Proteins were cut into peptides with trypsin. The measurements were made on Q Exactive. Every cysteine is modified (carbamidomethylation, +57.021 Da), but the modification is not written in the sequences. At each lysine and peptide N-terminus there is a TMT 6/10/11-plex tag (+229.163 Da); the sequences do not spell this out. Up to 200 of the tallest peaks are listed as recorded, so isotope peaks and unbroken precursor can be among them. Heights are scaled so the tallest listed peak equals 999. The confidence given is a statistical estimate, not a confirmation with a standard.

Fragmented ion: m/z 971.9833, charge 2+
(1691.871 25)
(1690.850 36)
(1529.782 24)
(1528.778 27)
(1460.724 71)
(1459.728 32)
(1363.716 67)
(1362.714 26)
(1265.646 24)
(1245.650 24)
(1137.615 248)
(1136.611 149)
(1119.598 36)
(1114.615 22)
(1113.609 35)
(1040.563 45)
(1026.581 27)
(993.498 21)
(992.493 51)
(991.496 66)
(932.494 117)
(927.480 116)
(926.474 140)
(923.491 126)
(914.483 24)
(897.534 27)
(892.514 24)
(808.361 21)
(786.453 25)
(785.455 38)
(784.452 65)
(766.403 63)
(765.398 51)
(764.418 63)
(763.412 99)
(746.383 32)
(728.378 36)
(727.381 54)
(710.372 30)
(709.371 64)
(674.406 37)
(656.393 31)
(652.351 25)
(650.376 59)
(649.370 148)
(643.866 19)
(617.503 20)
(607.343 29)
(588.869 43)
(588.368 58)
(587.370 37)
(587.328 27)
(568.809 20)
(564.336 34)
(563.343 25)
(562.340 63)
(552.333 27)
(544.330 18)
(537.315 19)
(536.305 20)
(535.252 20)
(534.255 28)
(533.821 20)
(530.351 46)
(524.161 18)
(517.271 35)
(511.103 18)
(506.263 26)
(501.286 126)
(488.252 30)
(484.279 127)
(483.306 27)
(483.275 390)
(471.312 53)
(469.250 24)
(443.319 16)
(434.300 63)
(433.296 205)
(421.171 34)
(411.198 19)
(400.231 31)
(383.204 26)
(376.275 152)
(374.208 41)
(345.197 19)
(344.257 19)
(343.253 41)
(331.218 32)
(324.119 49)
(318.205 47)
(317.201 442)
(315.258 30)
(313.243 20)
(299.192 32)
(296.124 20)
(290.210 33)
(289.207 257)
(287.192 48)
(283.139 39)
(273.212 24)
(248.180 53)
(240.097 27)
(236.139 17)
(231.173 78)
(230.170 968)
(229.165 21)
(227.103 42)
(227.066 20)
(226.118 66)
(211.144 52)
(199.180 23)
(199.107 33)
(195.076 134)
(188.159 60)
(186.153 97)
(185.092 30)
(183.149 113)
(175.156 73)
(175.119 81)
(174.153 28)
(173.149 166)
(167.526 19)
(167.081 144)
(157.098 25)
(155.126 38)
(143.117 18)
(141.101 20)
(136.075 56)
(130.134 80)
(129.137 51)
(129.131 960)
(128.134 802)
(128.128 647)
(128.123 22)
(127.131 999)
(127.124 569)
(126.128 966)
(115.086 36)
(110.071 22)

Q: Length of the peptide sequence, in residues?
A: 13 residues long.

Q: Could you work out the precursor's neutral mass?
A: 1941.952 Da, calculated as (m/z − 1.00728) × 2.

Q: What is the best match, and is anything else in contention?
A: SPS[Phospho]PEPIYNSEGK (secure, 99%)

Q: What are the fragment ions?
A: 376.275 [y1], 433.296 [y2], 562.340 [y3], 649.370 [y4], 763.412 [y5], 926.474 [y6], 1136.611 [y8], 568.809 [y8++], 1265.646 [y9], 1362.714 [y10], 317.201 [b1], 544.330 [y3-H2O], 746.383 [y5-NH3], 1528.778 [y12-H3PO4], 483.275 [b3-H3PO4], 709.371 [b5-H3PO4], 289.207 [a1], 374.208 [internal PIY], 488.252 [internal PIYN], 136.075 [immonium Y], 230.170 [whole tag], 126.128 [reporter], 127.124 [reporter], 127.131 [reporter], 128.123 [reporter], 128.128 [reporter], 128.134 [reporter], 129.131 [reporter], 129.137 [reporter], 130.134 [reporter], 231.173 [whole tag isotope], 290.210 [a1 isotope], 318.205 [b1 isotope], 434.300 [y2 isotope], 484.279 [b3-H3PO4 isotope], 563.343 [y3 isotope], 650.376 [y4 isotope], 710.372 [b5-H3PO4 isotope], 764.418 [y5 isotope], 927.480 [y6 isotope], 1529.782 [y12-H3PO4 isotope]

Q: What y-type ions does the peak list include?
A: y1, y2, y3, y4, y5, y6, y8, y9 and y10.